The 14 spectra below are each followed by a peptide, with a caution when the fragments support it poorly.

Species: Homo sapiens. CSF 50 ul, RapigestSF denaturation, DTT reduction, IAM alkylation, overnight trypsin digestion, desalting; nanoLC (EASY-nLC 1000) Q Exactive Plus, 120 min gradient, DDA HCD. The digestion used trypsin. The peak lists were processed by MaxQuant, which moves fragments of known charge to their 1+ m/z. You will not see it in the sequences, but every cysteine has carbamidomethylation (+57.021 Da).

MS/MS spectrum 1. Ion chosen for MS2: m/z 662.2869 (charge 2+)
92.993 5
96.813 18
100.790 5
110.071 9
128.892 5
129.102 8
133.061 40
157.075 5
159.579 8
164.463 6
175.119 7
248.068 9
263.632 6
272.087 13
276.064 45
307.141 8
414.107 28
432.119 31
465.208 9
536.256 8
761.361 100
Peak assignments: 129.102 -> y1-H2O, 248.068 -> a2, 276.064 -> b2, 307.141 -> y2, 432.119 -> b4-H2O, 465.208 -> y4, 536.256 -> y5, 761.361 -> y8
Call: DCSSIPGAAGTCK
Match probability: 90%
Lower-ranked matches: none found

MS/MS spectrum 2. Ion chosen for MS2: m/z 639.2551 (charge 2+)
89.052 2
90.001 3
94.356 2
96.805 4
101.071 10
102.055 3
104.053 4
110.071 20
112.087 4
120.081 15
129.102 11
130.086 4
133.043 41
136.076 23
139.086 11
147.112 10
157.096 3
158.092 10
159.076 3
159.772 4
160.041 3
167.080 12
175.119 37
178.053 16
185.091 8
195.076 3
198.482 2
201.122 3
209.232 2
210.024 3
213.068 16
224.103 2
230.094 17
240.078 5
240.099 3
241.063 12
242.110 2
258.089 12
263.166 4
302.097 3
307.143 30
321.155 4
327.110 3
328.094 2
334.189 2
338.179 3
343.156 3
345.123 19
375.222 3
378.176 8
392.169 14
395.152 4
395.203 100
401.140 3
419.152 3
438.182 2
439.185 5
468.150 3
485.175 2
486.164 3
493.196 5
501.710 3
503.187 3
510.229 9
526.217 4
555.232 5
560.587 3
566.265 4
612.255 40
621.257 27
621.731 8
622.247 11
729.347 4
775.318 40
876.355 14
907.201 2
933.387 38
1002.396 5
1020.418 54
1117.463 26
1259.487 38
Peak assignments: 112.087 -> imm. R-NH3, 133.043 -> a1, 136.076 -> imm. Y, 157.096 -> internal-PS-CO, 158.092 -> y1-NH3, 159.076 -> internal-GT, 167.080 -> internal-PS-H2O, 175.119 -> y1, 185.091 -> internal-PS, 230.094 -> a2, 240.078 -> b2-H2O, 258.089 -> b2, 327.110 -> b3-H2O, 345.123 -> b3, 392.169 -> y3, 485.175 -> b5-H2O, 501.710 -> y9-H2O++, 503.187 -> b5, 555.232 -> y4, 612.255 -> y5, 775.318 -> y6, 876.355 -> y7, 933.387 -> y8, 1002.396 -> y9-H2O, 1020.418 -> y9, 1117.463 -> y10
Call: CPSGTYGYGCR
Match probability: 99%
Lower-ranked matches: none found

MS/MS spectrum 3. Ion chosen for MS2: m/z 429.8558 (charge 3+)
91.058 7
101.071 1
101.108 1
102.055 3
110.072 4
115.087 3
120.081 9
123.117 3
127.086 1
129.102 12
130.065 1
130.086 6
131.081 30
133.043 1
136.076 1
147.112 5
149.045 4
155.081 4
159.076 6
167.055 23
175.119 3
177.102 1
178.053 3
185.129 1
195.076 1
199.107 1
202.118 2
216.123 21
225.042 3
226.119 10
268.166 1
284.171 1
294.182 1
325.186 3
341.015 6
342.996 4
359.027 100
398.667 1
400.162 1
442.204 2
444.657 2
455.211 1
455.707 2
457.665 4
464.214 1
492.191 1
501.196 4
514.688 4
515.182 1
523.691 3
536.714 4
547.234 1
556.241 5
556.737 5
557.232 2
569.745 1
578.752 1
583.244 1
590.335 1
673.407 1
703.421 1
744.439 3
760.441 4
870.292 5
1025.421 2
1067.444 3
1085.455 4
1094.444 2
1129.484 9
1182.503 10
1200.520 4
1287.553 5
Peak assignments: 102.055 -> imm. E, 120.081 -> imm. F, 133.043 -> imm. C(cam), 175.119 -> y1, 457.665 -> y7++, 1287.553 -> p
Call: FILMDCM(ox)EGR
Match probability: 35%
Lower-ranked matches: FILM(ox)DCMEGR, 20%

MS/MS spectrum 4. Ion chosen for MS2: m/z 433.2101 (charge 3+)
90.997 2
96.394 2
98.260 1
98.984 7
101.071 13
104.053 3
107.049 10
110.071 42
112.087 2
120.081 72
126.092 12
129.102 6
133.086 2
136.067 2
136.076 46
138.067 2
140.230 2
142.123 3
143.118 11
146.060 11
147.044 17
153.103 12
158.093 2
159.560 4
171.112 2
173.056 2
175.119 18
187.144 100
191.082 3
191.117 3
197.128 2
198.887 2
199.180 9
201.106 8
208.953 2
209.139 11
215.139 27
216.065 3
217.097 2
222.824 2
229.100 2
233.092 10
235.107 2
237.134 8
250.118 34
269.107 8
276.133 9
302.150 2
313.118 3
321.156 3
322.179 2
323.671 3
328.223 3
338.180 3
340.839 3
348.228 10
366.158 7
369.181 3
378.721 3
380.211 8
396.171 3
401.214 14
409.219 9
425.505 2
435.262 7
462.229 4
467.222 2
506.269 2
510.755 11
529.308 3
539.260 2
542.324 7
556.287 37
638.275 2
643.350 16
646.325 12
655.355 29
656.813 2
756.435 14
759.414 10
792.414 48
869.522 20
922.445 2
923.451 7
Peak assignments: 104.053 -> imm. M, 110.071 -> imm. H, 112.087 -> imm. R-NH3, 120.081 -> imm. F, 136.076 -> imm. Y, 158.093 -> y1-NH3, 175.119 -> y1, 201.106 -> internal-PM-CO, 209.139 -> internal-HV-CO, 229.100 -> internal-PM, 235.107 -> internal-AY, 237.134 -> internal-HV, 250.118 -> a2, 269.107 -> internal-MH, 321.156 -> y2-NH3, 338.180 -> y2, 340.839 -> y8+++, 366.158 -> internal-PMH, 409.219 -> y3, 462.229 -> y7++, 510.755 -> y8++, 539.260 -> y4-NH3, 556.287 -> y4, 655.355 -> y5, 792.414 -> y6, 923.451 -> y7
Call: NYPMHVFAYR
Match probability: 99%
Lower-ranked matches: none found

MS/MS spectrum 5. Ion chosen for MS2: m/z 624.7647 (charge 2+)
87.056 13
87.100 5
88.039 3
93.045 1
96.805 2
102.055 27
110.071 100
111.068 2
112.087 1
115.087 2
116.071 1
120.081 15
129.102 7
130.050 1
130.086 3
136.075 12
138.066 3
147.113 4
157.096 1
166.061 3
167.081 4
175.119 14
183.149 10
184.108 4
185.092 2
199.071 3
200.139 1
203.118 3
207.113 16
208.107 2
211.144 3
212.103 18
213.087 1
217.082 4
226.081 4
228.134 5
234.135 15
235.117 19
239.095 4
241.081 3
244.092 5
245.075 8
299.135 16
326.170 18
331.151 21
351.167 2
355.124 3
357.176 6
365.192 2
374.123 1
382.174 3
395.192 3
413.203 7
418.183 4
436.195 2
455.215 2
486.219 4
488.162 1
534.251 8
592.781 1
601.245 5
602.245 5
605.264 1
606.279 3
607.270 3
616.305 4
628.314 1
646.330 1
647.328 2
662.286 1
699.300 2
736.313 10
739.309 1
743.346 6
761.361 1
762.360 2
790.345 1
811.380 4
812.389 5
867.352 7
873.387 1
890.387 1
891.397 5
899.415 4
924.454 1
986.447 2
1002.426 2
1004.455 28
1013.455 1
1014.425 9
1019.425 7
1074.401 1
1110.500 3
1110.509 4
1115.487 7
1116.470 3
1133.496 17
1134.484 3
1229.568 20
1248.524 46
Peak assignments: 87.056 -> imm. N, 88.039 -> a1, 102.055 -> imm. E, 129.102 -> y1-H2O, 130.086 -> y1-NH3, 147.113 -> y1, 217.082 -> a2, 245.075 -> b2, 374.123 -> b3, 488.162 -> b4, 743.346 -> y6-H2O, 761.361 -> y6, 986.447 -> y8-H2O, 1004.455 -> y8, 1115.487 -> y9-H2O, 1116.470 -> y9-NH3, 1133.496 -> y9, 1248.524 -> p
Call: DEENELDQEK
Match probability: 90%
Lower-ranked matches: none found

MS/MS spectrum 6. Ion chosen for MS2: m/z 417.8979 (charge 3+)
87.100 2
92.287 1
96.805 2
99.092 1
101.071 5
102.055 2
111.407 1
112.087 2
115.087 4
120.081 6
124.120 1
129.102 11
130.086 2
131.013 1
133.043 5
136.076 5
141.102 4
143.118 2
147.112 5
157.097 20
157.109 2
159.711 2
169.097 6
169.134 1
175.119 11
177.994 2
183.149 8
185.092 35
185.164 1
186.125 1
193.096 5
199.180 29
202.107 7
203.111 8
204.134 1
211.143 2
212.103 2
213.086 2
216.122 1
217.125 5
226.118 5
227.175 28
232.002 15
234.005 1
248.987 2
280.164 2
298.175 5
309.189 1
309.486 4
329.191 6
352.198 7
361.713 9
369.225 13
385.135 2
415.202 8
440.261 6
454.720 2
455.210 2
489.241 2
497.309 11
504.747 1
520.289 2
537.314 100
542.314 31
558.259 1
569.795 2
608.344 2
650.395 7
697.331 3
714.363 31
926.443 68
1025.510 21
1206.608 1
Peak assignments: 112.087 -> imm. R-NH3, 157.109 -> y1-H2O, 175.119 -> y1, 199.180 -> a2, 227.175 -> b2, 309.486 -> y9+++, 329.191 -> y3, 385.135 -> internal-PDGD, 415.202 -> y8++, 454.720 -> y9-H2O++, 455.210 -> y9-NH3++, 504.747 -> y10-NH3++, 542.314 -> y5, 569.795 -> y11++, 697.331 -> y7-NH3, 714.363 -> y7, 926.443 -> y9, 1025.510 -> y10
Call: LLVPDGDGRPGR
Match probability: 99%
Lower-ranked matches: none found

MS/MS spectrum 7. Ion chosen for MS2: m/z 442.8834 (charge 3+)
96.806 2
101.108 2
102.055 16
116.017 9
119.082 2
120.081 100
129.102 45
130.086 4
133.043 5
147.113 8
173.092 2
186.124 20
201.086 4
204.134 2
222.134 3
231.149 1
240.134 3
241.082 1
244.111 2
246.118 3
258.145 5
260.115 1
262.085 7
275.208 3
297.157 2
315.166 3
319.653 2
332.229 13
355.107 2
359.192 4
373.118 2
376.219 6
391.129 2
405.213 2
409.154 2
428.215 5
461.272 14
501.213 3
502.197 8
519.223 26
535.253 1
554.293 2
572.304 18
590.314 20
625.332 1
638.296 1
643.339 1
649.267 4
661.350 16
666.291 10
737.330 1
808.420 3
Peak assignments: nothing assigned
Call: unassigned

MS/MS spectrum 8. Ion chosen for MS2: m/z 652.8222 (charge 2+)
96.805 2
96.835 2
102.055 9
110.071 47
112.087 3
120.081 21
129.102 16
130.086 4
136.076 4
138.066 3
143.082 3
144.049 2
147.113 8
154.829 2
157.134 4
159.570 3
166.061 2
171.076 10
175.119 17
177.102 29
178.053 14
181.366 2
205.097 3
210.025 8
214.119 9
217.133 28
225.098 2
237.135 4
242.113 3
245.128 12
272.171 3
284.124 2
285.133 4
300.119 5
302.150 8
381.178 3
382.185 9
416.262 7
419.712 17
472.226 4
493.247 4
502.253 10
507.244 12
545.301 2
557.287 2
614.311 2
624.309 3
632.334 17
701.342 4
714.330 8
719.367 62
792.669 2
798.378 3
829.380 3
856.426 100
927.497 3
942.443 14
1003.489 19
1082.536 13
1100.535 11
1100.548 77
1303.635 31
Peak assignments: 102.055 -> imm. E, 110.071 -> imm. H, 112.087 -> imm. R-NH3, 120.081 -> imm. F, 175.119 -> y1, 177.102 -> a2, 205.097 -> b2, 217.133 -> internal-FP-CO, 225.098 -> internal-HS, 245.128 -> internal-FP, 285.133 -> internal-FH, 302.150 -> b3, 382.185 -> internal-PFH, 416.262 -> y3, 419.712 -> y7-H2O++, 493.247 -> y8-H2O++, 502.253 -> y8++, 545.301 -> y4, 624.309 -> y10++, 632.334 -> y5, 719.367 -> y6, 856.426 -> y7, 1003.489 -> y8, 1082.536 -> y9-H2O, 1100.548 -> y9
Call: GFPFHSSEIQR
Match probability: 99%
Lower-ranked matches: none found

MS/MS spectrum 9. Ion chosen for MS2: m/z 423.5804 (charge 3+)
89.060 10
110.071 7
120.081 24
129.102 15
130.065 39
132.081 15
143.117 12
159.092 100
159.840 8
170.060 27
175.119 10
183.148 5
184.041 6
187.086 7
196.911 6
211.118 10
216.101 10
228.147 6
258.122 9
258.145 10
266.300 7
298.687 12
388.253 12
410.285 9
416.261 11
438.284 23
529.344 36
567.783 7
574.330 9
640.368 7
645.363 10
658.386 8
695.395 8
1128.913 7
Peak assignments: 129.102 -> y1-H2O, 159.092 -> imm. W, 211.118 -> b2-NH3, 228.147 -> b2, 258.145 -> y2-NH3, 388.253 -> y3, 410.285 -> a4, 438.284 -> b4, 574.330 -> y4, 645.363 -> y5, 695.395 -> b6
Call: ARPLWAWLQK
Match probability: 99%
Lower-ranked matches: none found

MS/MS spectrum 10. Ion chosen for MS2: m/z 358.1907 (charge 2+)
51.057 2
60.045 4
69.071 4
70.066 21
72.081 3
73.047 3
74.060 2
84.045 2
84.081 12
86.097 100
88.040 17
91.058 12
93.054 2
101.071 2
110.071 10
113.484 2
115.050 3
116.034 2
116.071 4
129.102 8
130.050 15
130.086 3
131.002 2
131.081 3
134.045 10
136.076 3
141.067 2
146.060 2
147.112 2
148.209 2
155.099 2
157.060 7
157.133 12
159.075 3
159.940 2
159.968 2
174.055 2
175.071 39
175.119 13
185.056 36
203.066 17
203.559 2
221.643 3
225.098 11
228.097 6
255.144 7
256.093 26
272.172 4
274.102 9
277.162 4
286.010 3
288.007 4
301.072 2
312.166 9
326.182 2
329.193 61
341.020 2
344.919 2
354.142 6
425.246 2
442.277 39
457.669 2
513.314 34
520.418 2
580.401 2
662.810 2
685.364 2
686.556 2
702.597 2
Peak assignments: 60.045 -> a1, 70.066 -> imm. P, 86.097 -> imm. L/I, 88.040 -> imm. D, 175.071 -> a2, 175.119 -> y1, 185.056 -> b2-H2O, 203.066 -> b2, 221.643 -> y4++, 255.144 -> y2-NH3, 256.093 -> b3-H2O, 272.172 -> y2, 274.102 -> b3, 312.166 -> y3-NH3, 329.193 -> y3, 425.246 -> y4-NH3, 442.277 -> y4, 513.314 -> y5
Call: SDAIGPR
Match probability: 98%
Lower-ranked matches: none found

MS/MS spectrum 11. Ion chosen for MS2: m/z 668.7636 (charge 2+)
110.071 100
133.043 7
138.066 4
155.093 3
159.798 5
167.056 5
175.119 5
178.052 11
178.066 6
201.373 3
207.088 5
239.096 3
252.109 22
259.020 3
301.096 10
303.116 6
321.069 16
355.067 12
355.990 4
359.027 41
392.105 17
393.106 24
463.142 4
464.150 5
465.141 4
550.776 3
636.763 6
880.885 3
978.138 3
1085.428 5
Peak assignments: 110.071 -> imm. H, 133.043 -> imm. C(cam), 175.119 -> y1, 252.109 -> b2, 636.763 -> p-CH4SO++, 1085.428 -> y8
Call: HNCM(ox)ENSICR
Match probability: 60%
Lower-ranked matches: none found

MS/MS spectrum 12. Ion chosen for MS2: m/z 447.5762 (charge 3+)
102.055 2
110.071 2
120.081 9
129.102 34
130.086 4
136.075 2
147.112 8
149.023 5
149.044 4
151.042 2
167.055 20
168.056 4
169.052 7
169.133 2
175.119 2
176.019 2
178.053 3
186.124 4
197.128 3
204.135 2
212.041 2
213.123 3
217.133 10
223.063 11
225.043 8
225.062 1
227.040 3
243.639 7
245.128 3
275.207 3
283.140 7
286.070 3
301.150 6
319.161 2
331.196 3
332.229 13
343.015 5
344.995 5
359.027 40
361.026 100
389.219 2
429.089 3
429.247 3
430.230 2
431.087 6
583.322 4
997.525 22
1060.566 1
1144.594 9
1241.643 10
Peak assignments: 120.081 -> imm. F, 129.102 -> y1-H2O, 130.086 -> y1-NH3, 147.112 -> y1, 169.133 -> a2, 197.128 -> b2, 331.196 -> y3, 997.525 -> y9, 1144.594 -> y10, 1241.643 -> y11
Call: VPFPRPGVCPSK
Match probability: 90%
Lower-ranked matches: none found

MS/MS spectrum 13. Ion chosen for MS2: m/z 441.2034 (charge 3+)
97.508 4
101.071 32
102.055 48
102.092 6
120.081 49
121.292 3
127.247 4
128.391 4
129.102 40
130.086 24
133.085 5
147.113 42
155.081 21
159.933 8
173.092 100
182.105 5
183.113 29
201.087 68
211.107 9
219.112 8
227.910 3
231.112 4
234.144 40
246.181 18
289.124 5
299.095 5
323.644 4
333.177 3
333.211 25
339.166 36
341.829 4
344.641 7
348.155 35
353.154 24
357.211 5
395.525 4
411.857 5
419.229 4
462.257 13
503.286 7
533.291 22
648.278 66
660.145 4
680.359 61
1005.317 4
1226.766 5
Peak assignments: 101.071 -> imm. Q, 102.055 -> imm. E, 129.102 -> y1-H2O, 130.086 -> y1-NH3, 147.113 -> y1, 173.092 -> a2, 201.087 -> b2, 357.211 -> y3-H2O, 462.257 -> y4, 533.291 -> y5
Call: AEEAMQEASDLK
Match probability: 90%
Lower-ranked matches: none found

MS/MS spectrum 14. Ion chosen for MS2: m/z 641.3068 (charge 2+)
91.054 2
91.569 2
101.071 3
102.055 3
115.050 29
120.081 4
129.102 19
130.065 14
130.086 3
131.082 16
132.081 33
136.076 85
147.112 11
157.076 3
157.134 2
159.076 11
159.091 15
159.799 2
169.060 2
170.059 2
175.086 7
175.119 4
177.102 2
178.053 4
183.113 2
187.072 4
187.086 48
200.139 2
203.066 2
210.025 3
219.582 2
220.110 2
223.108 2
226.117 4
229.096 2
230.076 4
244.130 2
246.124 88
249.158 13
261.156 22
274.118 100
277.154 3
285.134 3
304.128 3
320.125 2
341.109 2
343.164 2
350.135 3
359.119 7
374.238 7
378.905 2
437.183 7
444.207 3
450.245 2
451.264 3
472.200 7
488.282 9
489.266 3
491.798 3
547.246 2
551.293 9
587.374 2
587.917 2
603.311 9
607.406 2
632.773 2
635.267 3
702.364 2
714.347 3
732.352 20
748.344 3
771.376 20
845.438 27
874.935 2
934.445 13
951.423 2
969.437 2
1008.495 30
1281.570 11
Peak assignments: 102.055 -> imm. E, 129.102 -> y1-H2O, 130.086 -> y1-NH3, 136.076 -> imm. Y, 147.112 -> y1, 159.091 -> imm. W, 230.076 -> internal-DN, 244.130 -> y2-NH3, 246.124 -> a2, 249.158 -> internal-YL-CO, 261.156 -> y2, 274.118 -> b2, 277.154 -> internal-YL, 341.109 -> internal-EDN-H2O, 343.164 -> internal-DNI, 359.119 -> internal-EDN, 374.238 -> y3, 437.183 -> b3, 472.200 -> internal-LEDN, 488.282 -> y4, 603.311 -> y5, 714.347 -> y6-H2O, 732.352 -> y6, 845.438 -> y7, 1008.495 -> y8
Call: SWYLEDNINK
Match probability: 99%
Lower-ranked matches: none found